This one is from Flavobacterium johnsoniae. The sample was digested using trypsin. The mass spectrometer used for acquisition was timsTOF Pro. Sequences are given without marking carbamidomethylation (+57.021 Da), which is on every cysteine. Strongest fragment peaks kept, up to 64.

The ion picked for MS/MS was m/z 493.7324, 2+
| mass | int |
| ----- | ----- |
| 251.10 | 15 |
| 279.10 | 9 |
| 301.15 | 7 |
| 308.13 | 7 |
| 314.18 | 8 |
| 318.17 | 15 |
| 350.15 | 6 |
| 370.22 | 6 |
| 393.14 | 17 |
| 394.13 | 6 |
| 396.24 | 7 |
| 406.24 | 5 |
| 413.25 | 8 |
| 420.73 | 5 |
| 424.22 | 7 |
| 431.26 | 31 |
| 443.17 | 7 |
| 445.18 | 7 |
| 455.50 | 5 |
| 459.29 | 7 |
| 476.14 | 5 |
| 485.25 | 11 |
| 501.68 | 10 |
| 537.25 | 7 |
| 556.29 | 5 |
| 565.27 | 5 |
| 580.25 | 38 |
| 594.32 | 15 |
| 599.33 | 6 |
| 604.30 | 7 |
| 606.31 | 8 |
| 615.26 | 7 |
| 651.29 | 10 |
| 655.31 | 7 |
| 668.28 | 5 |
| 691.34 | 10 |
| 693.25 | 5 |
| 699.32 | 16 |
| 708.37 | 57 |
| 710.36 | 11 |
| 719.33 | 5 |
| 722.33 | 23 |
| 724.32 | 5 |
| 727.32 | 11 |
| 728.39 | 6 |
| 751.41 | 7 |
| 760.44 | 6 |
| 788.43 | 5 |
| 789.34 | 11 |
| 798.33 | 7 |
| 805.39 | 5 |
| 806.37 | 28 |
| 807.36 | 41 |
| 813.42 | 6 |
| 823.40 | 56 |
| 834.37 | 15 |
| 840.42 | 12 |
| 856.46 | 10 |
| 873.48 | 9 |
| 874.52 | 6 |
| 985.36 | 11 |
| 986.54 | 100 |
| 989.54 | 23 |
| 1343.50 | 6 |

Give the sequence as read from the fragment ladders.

Precursor neutral mass is 985.450 Da (m/z 493.7324, charge state 2+).

From the C-terminus, the y series, with water plus one proton (19.018) as its origin:
y ion 318.17: +299.15 = a gap consistent with L/I + W
y ion 431.26: +113.09 = L/I
y ion 594.32: +163.06 = Y
y ion 708.37: +114.05 = N
y ion 823.40: +115.03 = D
End of the y ladder to MH+: 163.06 = Y

b ions in order from the N-terminus, measured from a proton (1.007):
b2 279.10: +278.09 = a gap consistent with D + Y, or F + M, or M + M(+15.99)
b3 393.14: +114.04 = N

Combined: YDNYL[gap 299.15]. These steps give only the mass of each gap. I and L are not distinguished.

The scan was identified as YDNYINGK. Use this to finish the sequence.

NGK accounts for the 299.15 gap (calc. 299.159).
Peptide mass: 985.451 Da (calculated).

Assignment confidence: 0.99
Peak identities:
a2: 251.10
b2: 279.10
y3-NH3: 301.15
y3: 318.17
b3: 393.14
y4-H2O: 413.25
y4: 431.26
y5: 594.32
y6-NH3: 691.34
y6: 708.37
y7-H2O: 805.39
y7-NH3: 806.37
y7: 823.40